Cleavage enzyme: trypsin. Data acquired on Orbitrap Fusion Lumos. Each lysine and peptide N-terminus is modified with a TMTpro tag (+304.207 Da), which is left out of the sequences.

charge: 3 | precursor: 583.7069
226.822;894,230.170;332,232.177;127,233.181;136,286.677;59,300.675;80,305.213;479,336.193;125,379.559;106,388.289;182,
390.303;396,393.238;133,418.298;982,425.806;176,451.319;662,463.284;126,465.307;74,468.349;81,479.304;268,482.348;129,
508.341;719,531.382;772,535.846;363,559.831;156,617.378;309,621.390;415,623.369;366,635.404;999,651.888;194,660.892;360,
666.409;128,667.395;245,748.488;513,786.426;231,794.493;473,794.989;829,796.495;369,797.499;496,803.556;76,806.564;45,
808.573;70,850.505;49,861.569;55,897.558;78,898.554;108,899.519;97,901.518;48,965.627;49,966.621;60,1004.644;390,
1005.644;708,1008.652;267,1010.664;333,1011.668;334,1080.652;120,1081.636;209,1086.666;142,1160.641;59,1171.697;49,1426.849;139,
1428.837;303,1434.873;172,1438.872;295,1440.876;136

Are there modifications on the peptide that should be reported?
Yes, it carries deamidation on N5.

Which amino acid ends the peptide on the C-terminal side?
K = lysine.

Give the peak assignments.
[(451.319, "y1"), (508.341, "y2"), (623.369, "y3"), (786.426, "y4"), (899.519, "y5"), (666.409, "y6^2"), (418.298, "b1"), (425.806, "b2^2"), (482.348, "b3^2"), (621.390, "b5^2"), (390.303, "a1"), (305.213, "intact tag")]

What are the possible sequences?
LKLYN[+0.9840]GK - 99%

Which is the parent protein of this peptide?
Serine protein kinase (prkA, Q6MR70), residues 428 to 434.

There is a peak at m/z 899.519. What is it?
m/z 899.519 is labelled y5, which refers to the last 5 residues (LYNGK), charge 1+.

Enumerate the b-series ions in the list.
b1, b2, b3 and b5.

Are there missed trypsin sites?
Number missed: 1, directly after K2.